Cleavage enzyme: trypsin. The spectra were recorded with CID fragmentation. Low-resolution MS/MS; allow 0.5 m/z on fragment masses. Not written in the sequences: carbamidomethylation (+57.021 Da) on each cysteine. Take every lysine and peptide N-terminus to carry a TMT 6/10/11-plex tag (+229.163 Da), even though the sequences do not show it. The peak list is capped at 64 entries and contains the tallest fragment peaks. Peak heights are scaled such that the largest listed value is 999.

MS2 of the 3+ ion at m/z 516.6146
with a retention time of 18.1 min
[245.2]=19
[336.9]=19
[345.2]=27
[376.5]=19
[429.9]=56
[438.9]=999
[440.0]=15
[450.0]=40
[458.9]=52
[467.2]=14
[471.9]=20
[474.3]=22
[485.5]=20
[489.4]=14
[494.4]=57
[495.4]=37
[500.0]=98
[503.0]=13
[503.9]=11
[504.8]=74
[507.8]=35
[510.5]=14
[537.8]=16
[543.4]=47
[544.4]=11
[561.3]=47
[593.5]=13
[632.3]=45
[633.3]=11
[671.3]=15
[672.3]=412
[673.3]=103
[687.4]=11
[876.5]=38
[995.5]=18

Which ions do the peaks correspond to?
- 345.2: y3
- 474.3: y4
- 561.3: y5
- 632.3: y6
- 876.5: y8
- 438.9: y8++
- 672.3: b4
- 458.9: b6++
- 450.0: b6-H2O++
- 485.5: b7-H2O++
- 633.3: y6 iso1
- 673.3: b4 iso1

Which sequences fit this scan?
TVIEPM[Oxidation]ASEGLR
ID confidence: 0.99
Also possible: none close